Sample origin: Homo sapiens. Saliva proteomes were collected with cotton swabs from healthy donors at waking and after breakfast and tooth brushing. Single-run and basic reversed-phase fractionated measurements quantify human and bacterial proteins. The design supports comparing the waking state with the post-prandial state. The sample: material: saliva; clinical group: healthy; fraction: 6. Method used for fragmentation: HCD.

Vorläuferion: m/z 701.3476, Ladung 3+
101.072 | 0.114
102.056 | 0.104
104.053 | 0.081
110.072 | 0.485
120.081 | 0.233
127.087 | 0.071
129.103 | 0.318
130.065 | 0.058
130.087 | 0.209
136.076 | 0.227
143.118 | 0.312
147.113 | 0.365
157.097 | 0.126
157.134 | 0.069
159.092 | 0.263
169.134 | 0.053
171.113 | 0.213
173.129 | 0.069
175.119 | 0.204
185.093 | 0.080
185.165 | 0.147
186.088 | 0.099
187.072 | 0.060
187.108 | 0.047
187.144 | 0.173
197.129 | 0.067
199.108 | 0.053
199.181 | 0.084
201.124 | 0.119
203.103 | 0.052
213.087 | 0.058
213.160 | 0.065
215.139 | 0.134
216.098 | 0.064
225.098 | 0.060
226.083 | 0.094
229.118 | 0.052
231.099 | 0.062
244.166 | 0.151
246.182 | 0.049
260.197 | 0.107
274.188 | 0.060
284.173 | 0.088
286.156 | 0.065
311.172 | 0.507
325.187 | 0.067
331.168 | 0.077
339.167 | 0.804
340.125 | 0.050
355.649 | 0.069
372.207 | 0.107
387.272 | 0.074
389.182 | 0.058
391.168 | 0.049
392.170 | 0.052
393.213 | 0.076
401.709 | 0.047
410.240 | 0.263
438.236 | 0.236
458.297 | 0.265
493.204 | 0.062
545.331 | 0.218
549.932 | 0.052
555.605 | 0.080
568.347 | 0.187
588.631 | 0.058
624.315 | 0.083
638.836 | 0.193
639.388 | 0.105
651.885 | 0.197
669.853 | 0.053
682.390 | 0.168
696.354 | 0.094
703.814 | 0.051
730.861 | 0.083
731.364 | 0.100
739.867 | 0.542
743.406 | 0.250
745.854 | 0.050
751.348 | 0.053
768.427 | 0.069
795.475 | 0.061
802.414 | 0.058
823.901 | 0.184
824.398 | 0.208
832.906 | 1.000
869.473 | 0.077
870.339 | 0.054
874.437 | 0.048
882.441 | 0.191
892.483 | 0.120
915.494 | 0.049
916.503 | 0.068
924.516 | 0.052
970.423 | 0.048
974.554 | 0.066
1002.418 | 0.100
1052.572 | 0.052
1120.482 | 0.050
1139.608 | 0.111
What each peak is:
147.113 → y(1)
260.197 → y(2)
458.297 → y(4)
545.331 → y(5)
682.390 → y(6)
795.475 → y(7)
924.516 → y(8)
1052.572 → y(9)
1139.608 → y(10)
638.836 → y(11)²⁺
696.354 → y(12)²⁺
739.867 → y(13)²⁺
832.906 → y(14)²⁺
882.441 → y(15)²⁺
588.631 → y(15)³⁺
226.083 → b(2)
339.167 → b(3)
438.236 → b(4)
624.315 → b(5)
129.103 → y(1)-H2O
130.087 → y(1)-NH3
730.861 → y(13)-H2O²⁺
823.901 → y(14)-H2O²⁺
824.398 → y(14)-NH3²⁺
311.172 → a(3)
410.240 → a(4)
157.097 → internal SP-CO
171.113 → internal PT-CO
185.093 → internal SP
185.165 → internal LV-CO
187.144 → internal TL-CO
197.129 → internal TL-H2O
199.108 → internal PT
213.160 → internal LV
215.139 → internal TL
216.098 → internal SQ
225.098 → internal HS
286.156 → internal VW
340.125 → internal SDH
101.072 → immonium Q
102.056 → immonium E
110.072 → immonium H
159.092 → immonium W
731.364 → y(13)-H2O²⁺ isotope
Possible identities:
1) (pyro)-QNLVWSDHSQELHSPTLK (prob. 0.99)
Modified residues: cyclisation to pyroglutamate on the N-terminus
Calculated monoisotopic mass: 2101.0229 Da
Precursor error: -0.9 ppm
Matched intensity: 64%
Order taken from the database: Q1-N2, P15-T16